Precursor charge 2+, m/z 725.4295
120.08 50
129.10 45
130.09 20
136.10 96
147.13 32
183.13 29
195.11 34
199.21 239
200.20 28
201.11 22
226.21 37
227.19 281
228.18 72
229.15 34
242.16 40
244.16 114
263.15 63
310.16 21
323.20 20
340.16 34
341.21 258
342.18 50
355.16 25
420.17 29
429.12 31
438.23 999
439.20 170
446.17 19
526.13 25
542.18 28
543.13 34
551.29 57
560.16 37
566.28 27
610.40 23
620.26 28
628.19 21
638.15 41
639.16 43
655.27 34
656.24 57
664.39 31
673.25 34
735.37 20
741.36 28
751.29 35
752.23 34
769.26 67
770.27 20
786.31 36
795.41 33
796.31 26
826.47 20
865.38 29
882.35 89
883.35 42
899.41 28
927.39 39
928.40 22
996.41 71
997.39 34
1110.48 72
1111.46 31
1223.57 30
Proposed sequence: LLLNNSMLIPPPK
Reliability: 99%
Modifications: none; Molecular formula: C67H116N16O17S; Calculated monoisotopic mass: 1448.8425 Da; Mass error: +1.3 ppm; Explained intensity: 67%; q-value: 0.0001; Protein match: Relative of woc, isoform C (row, A0A0B4KER0); Position in protein: 944-956; Observed mass: 1448.844 Da
Assigned peaks: 129.10: y1-H2O, 147.13: y1, 199.21: a2, 227.19: b2, 244.16: y2, 323.20: y3-H2O, 340.16: b3, 341.21: y3, 420.17: y4-H2O, 438.23: y4, 439.20: y4+i, 655.27: b6, 664.39: y6, 769.26: b7-NH3, 770.27: b7-NH3+i, 786.31: b7, 795.41: y7, 865.38: y8-NH3, 882.35: y8 or b8-NH3, 899.41: b8, 996.41: y9, 997.39: y9+i, 1110.48: y10, 1111.46: y10+i, 1223.57: y11

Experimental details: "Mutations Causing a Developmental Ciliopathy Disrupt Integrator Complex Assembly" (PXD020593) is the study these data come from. Organisms in this study: Drosophila melanogaster and Homo sapiens. Recorded for this sample: strain: S2. The peptides result from digestion with trypsin. Instrument for these spectra: Orbitrap Fusion. Fragment masses are of low resolution, good to about 0.5 m/z.